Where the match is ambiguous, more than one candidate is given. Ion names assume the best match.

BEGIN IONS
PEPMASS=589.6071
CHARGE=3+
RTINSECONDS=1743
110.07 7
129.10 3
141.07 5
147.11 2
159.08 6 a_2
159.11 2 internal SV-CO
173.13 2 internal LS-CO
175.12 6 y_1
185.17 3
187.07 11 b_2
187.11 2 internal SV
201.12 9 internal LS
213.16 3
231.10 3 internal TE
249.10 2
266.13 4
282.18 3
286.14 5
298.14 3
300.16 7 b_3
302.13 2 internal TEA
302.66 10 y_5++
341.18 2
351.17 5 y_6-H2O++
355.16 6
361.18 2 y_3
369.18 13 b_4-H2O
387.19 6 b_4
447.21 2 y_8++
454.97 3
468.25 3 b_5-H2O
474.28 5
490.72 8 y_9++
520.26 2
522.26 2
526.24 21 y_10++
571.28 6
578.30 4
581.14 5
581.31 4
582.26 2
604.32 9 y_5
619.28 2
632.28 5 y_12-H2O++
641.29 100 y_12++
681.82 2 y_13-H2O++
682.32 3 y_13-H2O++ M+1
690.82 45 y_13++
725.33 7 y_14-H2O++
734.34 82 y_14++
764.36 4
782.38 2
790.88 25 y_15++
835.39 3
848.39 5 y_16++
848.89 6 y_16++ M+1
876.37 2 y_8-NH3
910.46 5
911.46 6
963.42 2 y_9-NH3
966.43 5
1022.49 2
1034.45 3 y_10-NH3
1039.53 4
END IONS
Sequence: ADLSVTEASSSDSRGER (0.99)
Calculated mass: 1765.8078 Da; Explained intensity: 78%; Bonds covered: 11 of 16; Source protein: Zinc finger and BTB domain-containing protein 46 (ZBTB46, Q86UZ6); Residues: 314-330; Protein's organism: Homo sapiens; Neutral mass: 1765.799 Da

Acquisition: The sample was prepared from Homo sapiens. The data were collected using HCD fragmentation.